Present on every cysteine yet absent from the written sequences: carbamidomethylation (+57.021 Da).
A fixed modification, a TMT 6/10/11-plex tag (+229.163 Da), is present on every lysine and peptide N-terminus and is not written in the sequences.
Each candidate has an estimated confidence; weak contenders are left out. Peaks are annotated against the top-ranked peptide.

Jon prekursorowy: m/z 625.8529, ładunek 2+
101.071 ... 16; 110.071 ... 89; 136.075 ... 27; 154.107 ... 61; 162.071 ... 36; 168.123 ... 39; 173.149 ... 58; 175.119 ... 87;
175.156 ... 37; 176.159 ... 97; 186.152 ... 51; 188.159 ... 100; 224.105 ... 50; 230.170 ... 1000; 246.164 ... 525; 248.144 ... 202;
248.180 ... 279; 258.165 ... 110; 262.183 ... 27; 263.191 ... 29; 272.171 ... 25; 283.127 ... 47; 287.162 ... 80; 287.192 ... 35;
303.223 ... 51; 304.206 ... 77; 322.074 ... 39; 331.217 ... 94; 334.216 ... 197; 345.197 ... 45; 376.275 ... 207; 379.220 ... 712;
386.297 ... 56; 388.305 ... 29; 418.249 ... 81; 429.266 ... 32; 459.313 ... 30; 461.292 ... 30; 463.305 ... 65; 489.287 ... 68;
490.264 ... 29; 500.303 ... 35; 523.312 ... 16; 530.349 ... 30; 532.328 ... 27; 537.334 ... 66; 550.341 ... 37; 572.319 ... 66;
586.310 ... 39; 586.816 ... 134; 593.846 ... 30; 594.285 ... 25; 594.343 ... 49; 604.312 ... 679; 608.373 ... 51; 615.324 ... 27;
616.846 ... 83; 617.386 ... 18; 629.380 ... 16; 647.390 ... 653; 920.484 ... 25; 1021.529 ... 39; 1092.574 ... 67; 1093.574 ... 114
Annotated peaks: y1 +K at 376.275, y2 +S at 463.305, y3 +S at 550.341, y4 +P at 647.390, y7 +SAD at 920.484, b1 +T at 331.217, b2 +S at 418.249, b3 +A at 489.287, b4 +D at 604.312, y3-H2O at 532.328, y4-H2O at 629.380, a1 at 303.223, a3 at 461.292, precursor-H2O++ at 616.846, tag ion at 230.170
Proposed sequence: TSADPSSK (very high)
PTMs: only the fixed ones | Calculated monoisotopic mass: 1249.6920 Da | Error: -0.6 ppm | Backbone bonds with an ion: 7 of 7 | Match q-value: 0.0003 | Protein: Zinc finger protein 512B (Zfp512b, B7ZCR6) | Protein positions: 791-798 | Taxon: Mus musculus | Precursor neutral mass: 1249.691 Da

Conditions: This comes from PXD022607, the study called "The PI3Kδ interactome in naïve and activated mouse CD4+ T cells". The analysed material came from Mus musculus. Recorded for this sample: material: CD4+ T cell blasts; extract: streptavidin affinity purification; mixed: p110δ-AviTag vs control pull-down, unstimulated vs TCR-stimulated. Cleavage enzyme: trypsin. MS2 spectra: HCD, acquired on Q Exactive Plus.